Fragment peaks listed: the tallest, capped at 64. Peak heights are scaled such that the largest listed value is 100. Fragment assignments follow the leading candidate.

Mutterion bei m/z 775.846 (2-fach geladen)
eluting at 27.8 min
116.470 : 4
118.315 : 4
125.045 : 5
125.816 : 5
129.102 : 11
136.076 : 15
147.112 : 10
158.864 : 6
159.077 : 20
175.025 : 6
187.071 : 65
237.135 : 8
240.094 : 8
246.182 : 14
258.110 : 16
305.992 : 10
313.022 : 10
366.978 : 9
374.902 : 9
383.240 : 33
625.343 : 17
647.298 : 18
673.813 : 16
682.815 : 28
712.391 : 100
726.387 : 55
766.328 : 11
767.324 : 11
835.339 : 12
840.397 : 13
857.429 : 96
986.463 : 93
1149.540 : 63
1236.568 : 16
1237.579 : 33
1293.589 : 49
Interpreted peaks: 147.112 = y1 +K | 246.182 = y2 +V | 383.240 = y3 +H | 625.343 = y5 +NQ | 726.387 = y6 +T | 857.429 = y7 +M | 986.463 = y8 +E | 1149.540 = y9 +Y | 1236.568 = y10 +S | 1293.589 = y11 +G | 647.298 = y11^2+ | 682.815 = y12^2+ +A | 187.071 = b2 +GE | 258.110 = b3 +A | 129.102 = y1-H2O | 840.397 = y7-NH3 | 673.813 = y12-H2O^2+ | 240.094 = b3-H2O | 159.077 = a2 | 237.135 = internal-HV | 136.076 = imm Y
Plausible peptides:
1. GEAGSYEMTNQHVK: confident, 99%
Formula: C64H99N19O24S
Monoisotopic mass: 1549.6831 Da
Matched intensity: 74%
Source protein: CTD small phosphatase-like protein 2 (CTDSPL2, Q05D32)
Taxon: Homo sapiens
Neutral mass: 1549.677 Da

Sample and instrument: In terms of species, the sample is from Homo sapiens. Acquired with HCD fragmentation.